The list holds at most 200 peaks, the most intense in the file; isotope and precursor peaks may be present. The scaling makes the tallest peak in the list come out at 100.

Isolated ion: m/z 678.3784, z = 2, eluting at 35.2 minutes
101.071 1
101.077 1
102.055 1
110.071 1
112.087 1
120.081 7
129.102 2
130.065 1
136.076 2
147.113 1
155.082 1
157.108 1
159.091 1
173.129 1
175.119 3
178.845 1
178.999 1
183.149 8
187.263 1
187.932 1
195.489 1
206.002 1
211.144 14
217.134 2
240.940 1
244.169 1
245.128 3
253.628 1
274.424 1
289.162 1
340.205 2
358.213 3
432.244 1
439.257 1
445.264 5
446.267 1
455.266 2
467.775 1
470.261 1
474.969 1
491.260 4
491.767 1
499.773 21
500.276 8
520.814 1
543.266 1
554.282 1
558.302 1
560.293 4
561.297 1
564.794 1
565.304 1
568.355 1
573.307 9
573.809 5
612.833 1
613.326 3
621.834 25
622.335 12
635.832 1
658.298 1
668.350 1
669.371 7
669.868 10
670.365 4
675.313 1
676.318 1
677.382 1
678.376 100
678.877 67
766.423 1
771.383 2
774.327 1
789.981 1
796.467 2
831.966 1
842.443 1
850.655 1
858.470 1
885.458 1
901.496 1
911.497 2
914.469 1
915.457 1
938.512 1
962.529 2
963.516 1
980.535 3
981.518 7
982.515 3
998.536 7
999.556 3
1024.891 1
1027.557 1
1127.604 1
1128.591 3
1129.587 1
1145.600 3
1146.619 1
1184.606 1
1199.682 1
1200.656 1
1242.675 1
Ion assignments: prec^2 = 678.376, prec^2 isotope = 678.877, y10^2 = 621.834, y8^2 = 499.773, b2 = 211.144, y10^2 isotope = 622.335, prec-NH3^2 = 669.868, y9^2 = 573.307, y8^2 isotope = 500.276, a2 = 183.149, y8 = 998.536, imm. F = 120.081, prec-H2O^2 = 669.371, y8-NH3 = 981.518, y9^2 isotope = 573.809, y3 = 445.264, y4 = 560.293, prec-NH3^2 isotope = 670.365, y8-NH3^2 = 491.260, b3 = 358.213, y1 = 175.119, PF internal = 245.128, y10-NH3^2 = 613.326, y9 = 1145.600, y8-NH3 isotope = 982.515, y9-NH3 = 1128.591, y8-H2O = 980.535, PF-CO internal = 217.134, b8 = 911.497, b4 = 455.266, b7 = 796.467, b3-H2O = 340.205, y6-NH3 = 771.383, y2 = 289.162, y10-H2O^2 = 612.833, y7 = 901.496, y9-NH3^2 = 564.794, y9-NH3 isotope = 1129.587, PIIDD internal = 554.282, y5-NH3 = 658.298, y8-NH3^2 isotope = 491.767, y9-H2O = 1127.604, PIID internal = 439.257, b5 = 568.355, y4 isotope = 561.297, y4-NH3 = 543.266, y10 = 1242.675, imm. R-NH3 = 112.087, y5 = 675.313, y3 isotope = 446.267, y1-H2O = 157.108, y5 isotope = 676.318
Peptide call: LPFPIIDDRNR 0.99
Calculated monoisotopic mass: 1354.7357 Da
Error: +4.8 ppm
Intensity explained: 88%
Taxon: Homo sapiens

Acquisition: In terms of species, the sample is from Homo sapiens. For digestion, trypsin was used. The experiment used HCD for fragmentation.